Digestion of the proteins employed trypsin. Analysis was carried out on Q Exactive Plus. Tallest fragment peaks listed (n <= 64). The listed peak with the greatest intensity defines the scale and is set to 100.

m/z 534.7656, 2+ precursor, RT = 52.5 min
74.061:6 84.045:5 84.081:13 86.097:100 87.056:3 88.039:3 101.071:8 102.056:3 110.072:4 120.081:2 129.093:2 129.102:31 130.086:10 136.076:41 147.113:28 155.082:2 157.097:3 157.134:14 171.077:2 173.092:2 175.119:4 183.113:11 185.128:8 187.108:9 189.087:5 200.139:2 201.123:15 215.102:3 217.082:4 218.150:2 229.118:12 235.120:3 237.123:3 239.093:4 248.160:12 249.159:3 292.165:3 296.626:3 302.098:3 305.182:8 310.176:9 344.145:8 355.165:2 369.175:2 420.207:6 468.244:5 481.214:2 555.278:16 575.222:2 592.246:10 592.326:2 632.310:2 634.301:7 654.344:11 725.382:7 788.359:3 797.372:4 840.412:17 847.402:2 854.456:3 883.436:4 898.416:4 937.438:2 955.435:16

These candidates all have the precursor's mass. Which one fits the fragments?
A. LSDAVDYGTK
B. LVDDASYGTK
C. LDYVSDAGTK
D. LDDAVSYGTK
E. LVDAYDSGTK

D. The counts of b and y ions that match are 6 for A, 6 for B, 6 for C, 11 for D and 4 for E.

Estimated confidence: 99%
Peak annotations:
* 74.061 = imm T
* 84.081 = imm K-NH3
* 86.097 = imm L/I
* 88.039 = imm D
* 129.102 = y1-H2O
* 130.086 = y1-NH3
* 136.076 = imm Y
* 147.113 = y1
* 187.108 = internal-VS
* 201.123 = a2
* 229.118 = b2
* 248.160 = y2
* 302.098 = internal-DDA
* 305.182 = y3
* 344.145 = b3
* 468.244 = y4
* 555.278 = y5
* 654.344 = y6
* 725.382 = y7
* 840.412 = y8
* 955.435 = y9